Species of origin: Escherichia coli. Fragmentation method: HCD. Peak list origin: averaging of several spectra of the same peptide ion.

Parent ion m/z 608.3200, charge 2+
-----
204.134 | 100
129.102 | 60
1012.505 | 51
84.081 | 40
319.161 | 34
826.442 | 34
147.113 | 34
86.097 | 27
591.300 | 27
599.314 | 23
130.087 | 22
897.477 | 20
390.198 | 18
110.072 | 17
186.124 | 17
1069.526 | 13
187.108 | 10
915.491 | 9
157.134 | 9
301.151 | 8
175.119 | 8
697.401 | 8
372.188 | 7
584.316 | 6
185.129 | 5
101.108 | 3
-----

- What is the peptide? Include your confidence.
  IANRELEAN[+0.9840]GK 99%

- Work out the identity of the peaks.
    147.11 y1
  204.13 y2
  319.16 y3
  390.20 y4
  185.13 b2
  584.32 b5
  697.40 b6
  826.44 b7
  897.48 b8
  1012.51 b9
  1069.53 b10
  129.10 y1-H2O
  130.09 y1-NH3
  186.12 y2-H2O
  187.11 y2-NH3
  301.15 y3-H2O
  372.19 y4-H2O
  157.13 a2
  599.31 precursor-H2O++
  84.08 imm(K-NH3)
  86.10 imm(L/I)
  101.11 imm(K)

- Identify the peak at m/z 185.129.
  m/z 185.129 is due to b2, that is, the first 2 residues (IA), charge 1+.

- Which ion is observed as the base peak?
  m/z 204.134 is due to y2, that is, the last 2 residues (GK), charge 1+.

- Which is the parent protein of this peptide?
  DNA-directed RNA polymerase subunit beta' (rpoC, P0A8T7), residues 1287 to 1297.

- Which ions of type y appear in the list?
  y1, y2, y3 and y4.